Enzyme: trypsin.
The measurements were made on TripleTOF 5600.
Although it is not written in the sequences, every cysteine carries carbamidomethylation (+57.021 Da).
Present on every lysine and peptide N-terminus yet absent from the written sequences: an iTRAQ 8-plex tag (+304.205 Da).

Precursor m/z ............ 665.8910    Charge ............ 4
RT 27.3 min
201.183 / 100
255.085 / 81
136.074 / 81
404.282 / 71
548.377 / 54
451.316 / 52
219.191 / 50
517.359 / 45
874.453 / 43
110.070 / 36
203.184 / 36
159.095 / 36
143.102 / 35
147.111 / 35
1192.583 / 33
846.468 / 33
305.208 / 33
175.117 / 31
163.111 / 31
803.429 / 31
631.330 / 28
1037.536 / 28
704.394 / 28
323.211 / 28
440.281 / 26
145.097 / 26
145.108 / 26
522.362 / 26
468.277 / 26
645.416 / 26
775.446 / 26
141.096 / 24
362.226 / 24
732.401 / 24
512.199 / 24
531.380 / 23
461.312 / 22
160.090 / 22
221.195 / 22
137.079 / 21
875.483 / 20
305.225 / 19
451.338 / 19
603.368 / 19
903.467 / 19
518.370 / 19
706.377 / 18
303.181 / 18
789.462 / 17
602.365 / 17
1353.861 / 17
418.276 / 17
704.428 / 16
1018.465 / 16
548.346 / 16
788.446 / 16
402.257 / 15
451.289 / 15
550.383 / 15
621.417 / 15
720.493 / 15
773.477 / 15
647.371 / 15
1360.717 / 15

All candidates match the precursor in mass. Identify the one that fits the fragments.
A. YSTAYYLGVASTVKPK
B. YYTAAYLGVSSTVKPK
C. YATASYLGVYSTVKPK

B, that is, YYTAAYLGVSSTVKPK. Matching the b and y ions to the spectrum gives 3 for A, 8 for B and 3 for C.

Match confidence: 99%
Interpreted peaks:
imm Y 136.074
imm Y M+1 137.079
a1 440.281
y1 451.316
b1 468.277
y2 548.377
b2 631.330
a3 704.394
b3 732.401
b4 803.429
a5 846.468
b5 874.453
b6 1037.536